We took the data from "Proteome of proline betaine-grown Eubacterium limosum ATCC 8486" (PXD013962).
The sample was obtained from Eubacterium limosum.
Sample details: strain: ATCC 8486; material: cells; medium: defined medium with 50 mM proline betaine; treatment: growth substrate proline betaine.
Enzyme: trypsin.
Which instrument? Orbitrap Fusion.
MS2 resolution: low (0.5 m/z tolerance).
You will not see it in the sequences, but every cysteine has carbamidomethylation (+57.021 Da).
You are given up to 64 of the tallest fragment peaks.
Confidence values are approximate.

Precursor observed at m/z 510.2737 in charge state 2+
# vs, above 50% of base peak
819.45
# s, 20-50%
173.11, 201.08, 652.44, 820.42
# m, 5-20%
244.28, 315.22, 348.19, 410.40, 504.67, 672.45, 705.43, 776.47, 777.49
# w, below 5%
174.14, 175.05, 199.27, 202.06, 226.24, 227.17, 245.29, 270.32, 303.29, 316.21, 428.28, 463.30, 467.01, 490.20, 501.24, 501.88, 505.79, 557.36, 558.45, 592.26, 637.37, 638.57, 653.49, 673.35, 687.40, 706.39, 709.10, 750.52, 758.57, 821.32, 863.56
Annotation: 244.28 -> y2 +PK, 315.22 -> y3 +A, 428.28 -> y4 +I, 557.36 -> y5 +E, 672.45 -> y6 +D, 819.45 -> y7 +F, 410.40 -> y7^2+, 201.08 -> b2 +SL, 348.19 -> b3 +F, 592.26 -> b5 +DE, 705.43 -> b6 +I, 776.47 -> b7 +A, 227.17 -> y2-NH3, 687.40 -> b6-H2O, 173.11 -> a2, 501.24 -> precursor-H2O^2+, 673.35 -> y6 M+1, 706.39 -> b6 M+1, 777.49 -> b7 M+1, 820.42 -> y7 M+1
Best candidate: SLFDEIAPK [0.99]
Modified residues: none; Molecular formula: C47H74N10O15; Monoisotopic mass: 1018.5335 Da; Precursor error: -0.7 ppm; Explained intensity: 80%; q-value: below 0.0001; Source protein: Large ribosomal subunit protein bL17 (rplQ, A0AAC9QT67); Organism: Eubacterium limosum; Precursor neutral mass: 1018.533 Da; Residues the ladder does not order: S1-L2, P8-K9